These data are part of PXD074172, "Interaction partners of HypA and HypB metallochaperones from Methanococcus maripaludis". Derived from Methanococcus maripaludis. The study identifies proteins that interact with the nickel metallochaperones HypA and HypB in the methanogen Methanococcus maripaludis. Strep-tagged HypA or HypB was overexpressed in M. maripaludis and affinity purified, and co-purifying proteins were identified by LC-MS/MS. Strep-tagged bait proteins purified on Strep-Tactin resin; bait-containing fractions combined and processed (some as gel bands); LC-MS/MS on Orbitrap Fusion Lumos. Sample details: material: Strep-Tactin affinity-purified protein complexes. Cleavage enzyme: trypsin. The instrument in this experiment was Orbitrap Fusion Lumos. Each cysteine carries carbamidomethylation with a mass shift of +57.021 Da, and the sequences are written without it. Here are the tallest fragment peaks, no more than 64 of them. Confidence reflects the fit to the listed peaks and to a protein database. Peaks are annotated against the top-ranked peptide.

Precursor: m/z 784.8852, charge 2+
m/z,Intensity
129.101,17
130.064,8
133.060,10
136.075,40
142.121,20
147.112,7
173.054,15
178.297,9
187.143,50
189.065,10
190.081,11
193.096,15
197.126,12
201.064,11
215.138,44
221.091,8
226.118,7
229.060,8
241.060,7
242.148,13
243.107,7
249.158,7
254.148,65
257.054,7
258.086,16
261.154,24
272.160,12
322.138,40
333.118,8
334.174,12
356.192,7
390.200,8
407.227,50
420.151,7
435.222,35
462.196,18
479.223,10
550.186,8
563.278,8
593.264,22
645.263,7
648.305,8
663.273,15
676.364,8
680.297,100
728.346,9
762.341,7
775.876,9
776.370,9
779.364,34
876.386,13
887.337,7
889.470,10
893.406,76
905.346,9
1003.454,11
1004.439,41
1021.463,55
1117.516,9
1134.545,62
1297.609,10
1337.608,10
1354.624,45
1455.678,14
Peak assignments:
| m/z | ion |
|---|---|
| 147.112 | y1 |
| 261.154 | y2 |
| 479.223 | y3 |
| 593.264 | y4 |
| 680.297 | y5 |
| 779.364 | y6 |
| 893.406 | y7 |
| 1021.463 | y8 |
| 1134.545 | y9 |
| 1297.609 | y10 |
| 1354.624 | y11 |
| 1455.678 | y12 |
| 728.346 | y12(2+) |
| 215.138 | b2 |
| 272.160 | b3 |
| 435.222 | b4 |
| 676.364 | b6 |
| 889.470 | b8 |
| 129.101 | y1-18 |
| 462.196 | y3-17 |
| 663.273 | y5-17 |
| 762.341 | y6-17 |
| 876.386 | y7-17 |
| 1003.454 | y8-18 |
| 1004.439 | y8-17 |
| 1117.516 | y9-17 |
| 1337.608 | y11-17 |
| 197.126 | b2-18 |
| 254.148 | b3-18 |
| 187.143 | a2 |
| 407.227 | a4 |
| 775.876 | precursor-18(2+) |
| 776.370 | precursor-17(2+) |
| 193.096 | internal-GY-28 |
| 221.091 | internal-GY |
| 242.148 | internal-LQ |
| 243.107 | internal-QN |
| 322.138 | internal-TGY |
| 333.118 | internal-NW[Dioxidation] |
| 334.174 | internal-GYL |
| 356.192 | internal-LQN |
| 420.151 | internal-SNW[Dioxidation] |
| 136.075 | immonium Y |
Top candidate: ITGYLQNVSNW[Dioxidation]NK - good, 90%
Mods: dioxidation on W11
Formula: C69H105N19O23
Explained intensity: 84%
Bond coverage: 12 of 12
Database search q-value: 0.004
Measured neutral mass: 1567.756 Da
Order taken from the database: none